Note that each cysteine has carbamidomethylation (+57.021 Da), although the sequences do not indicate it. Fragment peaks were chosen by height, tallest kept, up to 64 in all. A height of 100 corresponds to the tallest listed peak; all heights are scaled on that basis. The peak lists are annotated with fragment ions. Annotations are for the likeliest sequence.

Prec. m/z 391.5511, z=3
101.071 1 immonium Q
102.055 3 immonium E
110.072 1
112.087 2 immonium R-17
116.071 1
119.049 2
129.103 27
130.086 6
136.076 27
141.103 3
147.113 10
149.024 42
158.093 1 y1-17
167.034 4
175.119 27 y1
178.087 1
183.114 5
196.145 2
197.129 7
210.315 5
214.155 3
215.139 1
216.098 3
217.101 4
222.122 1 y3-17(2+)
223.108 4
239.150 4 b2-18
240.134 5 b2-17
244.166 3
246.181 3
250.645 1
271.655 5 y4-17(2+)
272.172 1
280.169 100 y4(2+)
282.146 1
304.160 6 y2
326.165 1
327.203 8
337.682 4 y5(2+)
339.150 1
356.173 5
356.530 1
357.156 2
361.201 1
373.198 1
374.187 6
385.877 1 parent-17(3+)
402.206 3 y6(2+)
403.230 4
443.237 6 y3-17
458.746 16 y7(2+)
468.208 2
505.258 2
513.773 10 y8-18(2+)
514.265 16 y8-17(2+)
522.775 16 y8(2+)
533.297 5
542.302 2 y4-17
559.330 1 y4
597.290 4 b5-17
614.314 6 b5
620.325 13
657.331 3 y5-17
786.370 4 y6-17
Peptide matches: {"KQLEDVRER": "99%"}
Mass error: +0.5 ppm
Explained intensity: 53%
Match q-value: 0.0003
Protein: Class III stress response-related ATPase, AAA+ superfamily (clpC, Q18CA9)
Taxon: Clostridioides difficile
Order not fixed by the main ion series: V6-R7

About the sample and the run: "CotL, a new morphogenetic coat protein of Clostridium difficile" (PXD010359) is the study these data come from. Species of origin: Clostridioides difficile 630. Protein digestion was performed with trypsin. Fragment spectra were generated by HCD and measured on Q Exactive HF.